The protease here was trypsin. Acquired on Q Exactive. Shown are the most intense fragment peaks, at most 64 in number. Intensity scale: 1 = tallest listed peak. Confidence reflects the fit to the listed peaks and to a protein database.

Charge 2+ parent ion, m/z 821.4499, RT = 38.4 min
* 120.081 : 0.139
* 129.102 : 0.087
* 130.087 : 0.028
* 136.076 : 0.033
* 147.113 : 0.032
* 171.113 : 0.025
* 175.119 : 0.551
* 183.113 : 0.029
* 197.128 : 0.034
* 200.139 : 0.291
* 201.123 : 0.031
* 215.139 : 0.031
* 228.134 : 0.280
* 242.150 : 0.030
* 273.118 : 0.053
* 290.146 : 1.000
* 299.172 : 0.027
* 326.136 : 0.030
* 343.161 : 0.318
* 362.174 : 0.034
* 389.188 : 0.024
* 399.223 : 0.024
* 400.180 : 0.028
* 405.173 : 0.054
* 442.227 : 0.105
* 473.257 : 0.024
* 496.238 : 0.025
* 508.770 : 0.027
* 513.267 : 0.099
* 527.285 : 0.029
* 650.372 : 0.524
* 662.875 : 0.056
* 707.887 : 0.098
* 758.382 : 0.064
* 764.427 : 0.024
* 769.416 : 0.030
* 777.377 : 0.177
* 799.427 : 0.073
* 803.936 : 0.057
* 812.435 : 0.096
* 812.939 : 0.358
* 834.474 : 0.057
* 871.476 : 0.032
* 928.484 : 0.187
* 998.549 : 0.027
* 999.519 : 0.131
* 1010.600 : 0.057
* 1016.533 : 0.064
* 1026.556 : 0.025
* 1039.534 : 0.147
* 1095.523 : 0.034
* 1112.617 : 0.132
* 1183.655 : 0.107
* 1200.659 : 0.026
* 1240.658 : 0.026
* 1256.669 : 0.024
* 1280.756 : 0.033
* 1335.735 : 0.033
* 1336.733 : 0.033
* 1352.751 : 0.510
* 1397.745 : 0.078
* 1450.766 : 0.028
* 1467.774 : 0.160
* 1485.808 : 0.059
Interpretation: NIDVALAGITIRDDR, firm
Theoretical neutral mass: 1640.8846 Da
Precursor error: +0.4 ppm
Bonds covered: 10 of 14
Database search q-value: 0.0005
Order taken from the database: G8-R12
Labelled peaks: 175.119 = y(1)+ | 290.146 = y(2)+ | 405.173 = y(3)+ | 473.257 = y(8)++ | 508.770 = y(9)++ | 1200.659 = y(11)+ | 650.372 = y(12)++ | 707.887 = y(13)++ | 764.427 = y(14)++ | 228.134 = b(2)+ | 343.161 = b(3)+ | 442.227 = b(4)+ | 513.267 = b(5)+ | 1352.751 = b(13)+ | 1467.774 = b(14)+ | 273.118 = y(2)-NH3+ | 758.382 = y(6)-NH3+ | 928.484 = y(8)-NH3+ | 998.549 = y(9)-H2O+ | 999.519 = y(9)-NH3+ | 1112.617 = y(10)-NH3+ | 1183.655 = y(11)-NH3+ | 1397.745 = y(13)-NH3+ | 326.136 = b(3)-NH3+ | 496.238 = b(5)-NH3+ | 1335.735 = b(13)-NH3+ | 1450.766 = b(14)-NH3+ | 200.139 = a(2)+ | 812.435 = parent-H2O++ | 812.939 = parent-NH3++ | 171.113 = int VA | 197.128 = int IT-H2O | 215.139 = int IT | 242.150 = int LAG | 399.223 = int IDVA | 1336.733 = b(13)-NH3+ isotope